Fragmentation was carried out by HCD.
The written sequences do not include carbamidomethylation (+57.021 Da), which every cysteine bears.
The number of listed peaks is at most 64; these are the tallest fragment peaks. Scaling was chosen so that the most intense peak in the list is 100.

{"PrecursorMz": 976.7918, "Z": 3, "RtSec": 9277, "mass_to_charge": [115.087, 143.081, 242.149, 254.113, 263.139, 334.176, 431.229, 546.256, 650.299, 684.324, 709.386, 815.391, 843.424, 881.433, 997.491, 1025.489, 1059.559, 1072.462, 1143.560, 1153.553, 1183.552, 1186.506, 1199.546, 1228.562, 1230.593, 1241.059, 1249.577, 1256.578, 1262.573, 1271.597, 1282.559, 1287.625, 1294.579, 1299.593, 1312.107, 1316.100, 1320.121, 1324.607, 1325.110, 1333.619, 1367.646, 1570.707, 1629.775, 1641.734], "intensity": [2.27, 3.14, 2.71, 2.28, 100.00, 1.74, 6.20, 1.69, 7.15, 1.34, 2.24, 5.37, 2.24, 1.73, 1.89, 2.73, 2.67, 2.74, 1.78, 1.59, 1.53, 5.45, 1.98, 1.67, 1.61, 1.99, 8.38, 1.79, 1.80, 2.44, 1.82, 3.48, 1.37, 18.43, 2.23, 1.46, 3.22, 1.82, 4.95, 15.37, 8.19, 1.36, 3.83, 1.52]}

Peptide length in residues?
29 residues long.

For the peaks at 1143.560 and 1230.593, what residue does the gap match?
A difference of 87.033 is observed; it matches serine (S), residue mass 87.032.

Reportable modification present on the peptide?
Yes, specifically carbamylation on the N-terminus.

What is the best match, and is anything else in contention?
[Carbamyl]-VVGDRENGSDNLPSSAGSGDKPLSDPAPF, firm

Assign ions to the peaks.
115.09 -> a1, 143.08 -> b1, 242.15 -> b2, 263.14 -> y2, 334.18 -> y3, 431.23 -> y4, 546.26 -> y5, 650.30 -> b12++, 815.39 -> y17++, 843.42 -> y8, 1072.46 -> b10, 1143.56 -> y11, 1183.55 -> b24-NH3++, 1186.51 -> b11, 1230.59 -> y12, 1241.06 -> b25-NH3++, 1249.58 -> b25++, 1271.60 -> a12, 1282.56 -> b12-NH3, 1287.63 -> y13, 1299.59 -> b12, 1324.61 -> b27-H2O++, 1325.11 -> b27-NH3++, 1333.62 -> b27++, 1570.71 -> b15, 1629.78 -> y17, 1641.73 -> b16

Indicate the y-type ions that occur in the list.
y2, y3, y4, y5, y8, y11, y12, y13 and y17.

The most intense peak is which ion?
For m/z 263.139, the assignment is y2: the last 2 residues (PF), charge 1+.